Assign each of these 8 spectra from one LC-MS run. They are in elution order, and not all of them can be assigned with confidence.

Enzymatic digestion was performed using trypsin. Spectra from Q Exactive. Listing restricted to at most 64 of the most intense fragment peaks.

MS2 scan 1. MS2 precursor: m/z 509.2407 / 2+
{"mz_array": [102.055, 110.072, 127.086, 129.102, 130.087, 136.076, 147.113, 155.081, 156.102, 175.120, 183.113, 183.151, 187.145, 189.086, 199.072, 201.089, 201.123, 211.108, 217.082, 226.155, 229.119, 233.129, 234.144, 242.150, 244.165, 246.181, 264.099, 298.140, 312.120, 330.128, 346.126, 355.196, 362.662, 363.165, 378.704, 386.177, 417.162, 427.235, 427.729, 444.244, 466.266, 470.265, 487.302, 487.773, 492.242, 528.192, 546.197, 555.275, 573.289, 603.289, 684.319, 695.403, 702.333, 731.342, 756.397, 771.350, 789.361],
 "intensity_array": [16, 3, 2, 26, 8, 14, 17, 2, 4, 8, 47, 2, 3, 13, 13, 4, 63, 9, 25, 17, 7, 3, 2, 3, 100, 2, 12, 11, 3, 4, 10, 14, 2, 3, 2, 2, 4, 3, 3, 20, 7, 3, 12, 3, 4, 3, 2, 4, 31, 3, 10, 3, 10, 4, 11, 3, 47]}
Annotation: none made
Plausible peptides: unidentified

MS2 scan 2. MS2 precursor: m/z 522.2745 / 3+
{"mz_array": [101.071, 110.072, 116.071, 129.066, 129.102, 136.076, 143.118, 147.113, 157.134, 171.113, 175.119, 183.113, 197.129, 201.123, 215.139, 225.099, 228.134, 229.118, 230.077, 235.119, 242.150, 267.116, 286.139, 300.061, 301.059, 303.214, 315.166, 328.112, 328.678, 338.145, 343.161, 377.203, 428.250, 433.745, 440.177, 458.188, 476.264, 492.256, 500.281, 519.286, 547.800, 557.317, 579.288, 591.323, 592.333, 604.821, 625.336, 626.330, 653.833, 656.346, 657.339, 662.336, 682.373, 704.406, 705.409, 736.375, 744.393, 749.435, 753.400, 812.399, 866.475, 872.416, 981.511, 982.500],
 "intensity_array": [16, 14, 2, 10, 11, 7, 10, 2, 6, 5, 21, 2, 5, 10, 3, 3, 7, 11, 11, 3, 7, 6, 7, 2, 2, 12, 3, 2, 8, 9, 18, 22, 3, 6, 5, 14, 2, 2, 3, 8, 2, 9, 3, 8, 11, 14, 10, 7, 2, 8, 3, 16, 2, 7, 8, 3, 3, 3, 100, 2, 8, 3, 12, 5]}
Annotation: none made
Plausible peptides: not identified

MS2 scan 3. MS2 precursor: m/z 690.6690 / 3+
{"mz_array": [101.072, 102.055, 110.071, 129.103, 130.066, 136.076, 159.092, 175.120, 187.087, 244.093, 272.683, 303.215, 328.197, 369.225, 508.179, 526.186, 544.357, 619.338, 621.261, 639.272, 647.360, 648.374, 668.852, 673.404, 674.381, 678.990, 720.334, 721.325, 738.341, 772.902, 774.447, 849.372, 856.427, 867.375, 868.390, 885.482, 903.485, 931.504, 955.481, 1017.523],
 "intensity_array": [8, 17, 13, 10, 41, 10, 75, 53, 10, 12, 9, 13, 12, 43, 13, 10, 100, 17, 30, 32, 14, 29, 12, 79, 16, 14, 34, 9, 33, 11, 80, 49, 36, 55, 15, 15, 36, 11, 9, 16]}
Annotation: none made
Plausible peptides: unassigned

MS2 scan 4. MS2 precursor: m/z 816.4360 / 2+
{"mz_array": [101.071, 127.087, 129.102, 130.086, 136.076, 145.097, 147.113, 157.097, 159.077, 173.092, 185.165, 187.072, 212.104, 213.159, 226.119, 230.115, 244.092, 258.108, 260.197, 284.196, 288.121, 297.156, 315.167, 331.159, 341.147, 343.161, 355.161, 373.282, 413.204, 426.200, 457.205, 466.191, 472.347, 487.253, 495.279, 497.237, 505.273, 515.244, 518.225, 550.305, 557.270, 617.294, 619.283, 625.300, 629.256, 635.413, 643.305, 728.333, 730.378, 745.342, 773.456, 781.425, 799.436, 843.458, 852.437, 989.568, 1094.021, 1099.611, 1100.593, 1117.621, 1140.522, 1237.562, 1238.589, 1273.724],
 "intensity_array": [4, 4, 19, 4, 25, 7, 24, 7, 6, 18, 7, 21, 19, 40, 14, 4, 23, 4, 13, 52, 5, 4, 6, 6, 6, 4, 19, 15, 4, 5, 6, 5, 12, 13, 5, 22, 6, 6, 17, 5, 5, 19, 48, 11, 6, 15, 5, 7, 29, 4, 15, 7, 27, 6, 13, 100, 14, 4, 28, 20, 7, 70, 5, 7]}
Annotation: none made
Plausible peptides: unknown

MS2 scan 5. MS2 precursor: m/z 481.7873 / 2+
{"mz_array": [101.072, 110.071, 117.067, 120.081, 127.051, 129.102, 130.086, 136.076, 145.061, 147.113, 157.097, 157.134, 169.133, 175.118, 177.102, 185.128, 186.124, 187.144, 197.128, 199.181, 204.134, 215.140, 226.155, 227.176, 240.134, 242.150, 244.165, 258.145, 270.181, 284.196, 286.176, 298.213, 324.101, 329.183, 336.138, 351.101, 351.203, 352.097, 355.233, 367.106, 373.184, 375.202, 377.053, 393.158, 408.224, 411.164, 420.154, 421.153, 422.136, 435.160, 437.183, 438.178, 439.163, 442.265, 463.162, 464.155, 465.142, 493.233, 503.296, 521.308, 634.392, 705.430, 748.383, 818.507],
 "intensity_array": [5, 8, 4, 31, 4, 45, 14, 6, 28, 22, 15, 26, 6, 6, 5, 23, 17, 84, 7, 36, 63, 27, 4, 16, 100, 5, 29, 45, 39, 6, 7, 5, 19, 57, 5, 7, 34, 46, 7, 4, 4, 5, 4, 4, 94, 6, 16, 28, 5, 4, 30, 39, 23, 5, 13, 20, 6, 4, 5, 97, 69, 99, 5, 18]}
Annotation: 147.113 -> y1 | 204.134 -> y2 | 351.203 -> y3 | 408.224 -> y4 | 521.308 -> y5 | 634.392 -> y6 | 705.430 -> y7 | 818.507 -> y8 | 145.061 -> b1 | 258.145 -> b2 | 329.183 -> b3 | 442.265 -> b4 | 129.102 -> y1-H2O | 130.086 -> y1-NH3 | 186.124 -> y2-H2O | 240.134 -> b2-H2O | 117.067 -> a1 | 157.134 -> internal IA-CO | 185.128 -> internal IA | 199.181 -> internal IL-CO | 227.176 -> internal IL | 284.196 -> internal ILG | 298.213 -> internal IAI | 355.233 -> internal AILG | 375.202 -> internal LGFG | 120.081 -> imm(F)
Plausible peptides:
- (+43.01)-TIAILGFGK (prob. 90%)
Theoretical neutral mass: 961.5597 Da

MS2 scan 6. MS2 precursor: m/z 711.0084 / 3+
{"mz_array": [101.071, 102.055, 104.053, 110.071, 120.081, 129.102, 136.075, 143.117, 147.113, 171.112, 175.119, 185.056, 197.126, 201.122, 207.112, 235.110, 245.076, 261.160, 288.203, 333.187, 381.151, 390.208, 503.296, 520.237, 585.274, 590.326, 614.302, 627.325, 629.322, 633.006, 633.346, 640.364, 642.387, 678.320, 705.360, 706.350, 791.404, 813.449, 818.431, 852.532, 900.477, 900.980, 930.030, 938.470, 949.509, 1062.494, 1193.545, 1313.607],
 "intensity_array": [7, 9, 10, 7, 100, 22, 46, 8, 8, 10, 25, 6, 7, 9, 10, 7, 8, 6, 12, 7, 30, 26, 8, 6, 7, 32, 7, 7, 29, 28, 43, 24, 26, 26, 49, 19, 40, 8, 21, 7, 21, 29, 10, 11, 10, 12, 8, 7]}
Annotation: 175.119 -> y1 | 333.187 -> y3 | 390.208 -> y4 | 503.296 -> y5 | 590.326 -> y6 | 705.360 -> y7 | 818.431 -> y8 | 1062.494 -> y10 | 1193.545 -> y11 | 381.151 -> b3 | 678.320 -> b6 | 791.404 -> b7 | 938.470 -> b8 | 143.117 -> internal IG-CO | 171.112 -> internal IG | 201.122 -> internal SI | 245.076 -> internal DE | 261.160 -> internal IF | 102.055 -> imm(E) | 104.053 -> imm(M) | 110.071 -> imm(H) | 120.081 -> imm(F)
Plausible peptides:
- (+43.01)-EHAPSIIFMDEIDSIGSAR (prob. 75%)

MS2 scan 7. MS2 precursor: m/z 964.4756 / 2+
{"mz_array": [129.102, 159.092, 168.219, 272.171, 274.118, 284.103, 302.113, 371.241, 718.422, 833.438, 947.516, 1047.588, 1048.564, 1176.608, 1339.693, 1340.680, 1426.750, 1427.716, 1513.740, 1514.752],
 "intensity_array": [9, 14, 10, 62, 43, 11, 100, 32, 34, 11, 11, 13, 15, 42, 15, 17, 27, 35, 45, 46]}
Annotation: none made
Plausible peptides: none found

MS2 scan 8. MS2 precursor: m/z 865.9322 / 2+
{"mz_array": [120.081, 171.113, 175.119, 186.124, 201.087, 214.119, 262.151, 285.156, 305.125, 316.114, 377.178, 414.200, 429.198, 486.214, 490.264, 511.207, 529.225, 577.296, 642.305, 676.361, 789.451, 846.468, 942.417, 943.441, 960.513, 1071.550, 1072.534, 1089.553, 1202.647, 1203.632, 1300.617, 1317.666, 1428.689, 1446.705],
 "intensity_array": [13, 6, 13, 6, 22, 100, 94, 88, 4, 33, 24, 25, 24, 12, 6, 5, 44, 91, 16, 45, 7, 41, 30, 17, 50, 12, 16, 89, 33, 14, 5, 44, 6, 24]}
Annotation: 175.119 -> y1 | 262.151 -> y2 | 377.178 -> y3 | 490.264 -> y4 | 577.296 -> y5 | 676.361 -> y6 | 789.451 -> y7 | 846.468 -> y8 | 960.513 -> y9 | 1089.553 -> y10 | 1202.647 -> y11 | 1317.666 -> y12 | 1446.705 -> y13 | 214.119 -> b2 | 285.156 -> b3 | 414.200 -> b4 | 529.225 -> b5 | 642.305 -> b6 | 942.417 -> b9 | 1071.550 -> y10-H2O | 1072.534 -> y10-NH3 | 1428.689 -> y13-H2O | 186.124 -> a2 | 171.113 -> internal GL | 201.087 -> internal AE | 316.114 -> internal AED | 429.198 -> internal LAED
Plausible peptides:
- (+43.01)-GLAEDIENGLVSLDSR (prob. 90%)
Theoretical neutral mass: 1729.8483 Da